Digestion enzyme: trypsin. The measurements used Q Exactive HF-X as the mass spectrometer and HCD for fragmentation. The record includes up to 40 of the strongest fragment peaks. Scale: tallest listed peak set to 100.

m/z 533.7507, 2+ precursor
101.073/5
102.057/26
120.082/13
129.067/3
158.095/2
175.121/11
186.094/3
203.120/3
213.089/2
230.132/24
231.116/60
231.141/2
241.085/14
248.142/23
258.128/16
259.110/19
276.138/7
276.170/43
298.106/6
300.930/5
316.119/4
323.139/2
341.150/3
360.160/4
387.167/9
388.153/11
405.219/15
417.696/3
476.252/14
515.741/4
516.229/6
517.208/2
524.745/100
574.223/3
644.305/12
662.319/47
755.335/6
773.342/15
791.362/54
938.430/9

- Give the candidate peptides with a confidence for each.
  QFEEGAETR
Confidence: very strong

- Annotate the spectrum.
  * 175.121 = y1
* 276.170 = y2
* 476.252 = y4
* 662.319 = y6
* 791.362 = y7
* 938.430 = y8
* 276.138 = b2
* 158.095 = y1-NH3
* 644.305 = y6-H2O
* 258.128 = b2-H2O
* 259.110 = b2-NH3
* 387.167 = b3-H2O
* 388.153 = b3-NH3
* 574.223 = b5-NH3
* 101.073 = a1
* 248.142 = a2
* 524.745 = parent-H2O^2
* 129.067 = int(GA)
* 298.106 = int(EEG-H2O)
* 316.119 = int(EEG)
* 102.057 = imm E
* 120.082 = imm F

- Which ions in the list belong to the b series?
  b2.